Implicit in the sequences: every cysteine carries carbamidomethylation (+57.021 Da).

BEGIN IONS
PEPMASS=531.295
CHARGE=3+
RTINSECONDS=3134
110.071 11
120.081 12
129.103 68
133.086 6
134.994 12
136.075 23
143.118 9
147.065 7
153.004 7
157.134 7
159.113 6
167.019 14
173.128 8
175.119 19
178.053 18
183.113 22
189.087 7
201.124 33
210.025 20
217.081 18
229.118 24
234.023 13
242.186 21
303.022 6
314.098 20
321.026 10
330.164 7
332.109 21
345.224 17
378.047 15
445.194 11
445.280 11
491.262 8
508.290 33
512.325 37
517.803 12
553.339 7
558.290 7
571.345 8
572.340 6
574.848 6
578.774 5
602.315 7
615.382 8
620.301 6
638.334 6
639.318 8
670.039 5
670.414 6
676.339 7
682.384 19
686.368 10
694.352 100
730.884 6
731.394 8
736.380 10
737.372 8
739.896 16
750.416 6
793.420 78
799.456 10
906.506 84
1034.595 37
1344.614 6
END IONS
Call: LDSELKLVGEYGLR (0.99)
Calculated monoisotopic mass: 1590.8617 Da | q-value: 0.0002 | Observed mass: 1590.863 Da | Residues the ladder does not order: S3-E4, G9-E10, G12-L13
Peaks accounted for: y6 (694.352); y8 (906.506); y7 (793.420); y9 (1034.595); a2 (201.124); y4 (508.290); b2 (229.118); Y immonium (136.075); internal DSE (332.109); internal LK (242.186); internal DSE-H2O (314.098); y1 (175.119); y12++ (682.384); internal SE (217.081); y3 (345.224); y13++ (739.896); y9++ (517.803); b4 (445.194); b6 (686.368); b7 (799.456); y4-NH3 (491.262); internal SE-CO (189.087); internal SEL (330.164); y6-H2O (676.339); y5-NH3 (620.301); y13-H2O++ (730.884)

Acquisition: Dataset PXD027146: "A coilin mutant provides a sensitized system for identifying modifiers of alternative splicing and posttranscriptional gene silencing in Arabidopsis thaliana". Material from Arabidopsis thaliana was analysed. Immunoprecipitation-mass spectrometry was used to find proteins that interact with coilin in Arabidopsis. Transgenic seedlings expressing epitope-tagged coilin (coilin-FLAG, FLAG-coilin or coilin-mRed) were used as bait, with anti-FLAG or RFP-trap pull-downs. Conditions of this sample: strain: Col-0; material: seedlings; time: 2 weeks old. Digestion of the proteins employed trypsin. Instrument: Q Exactive (fragmentation by HCD).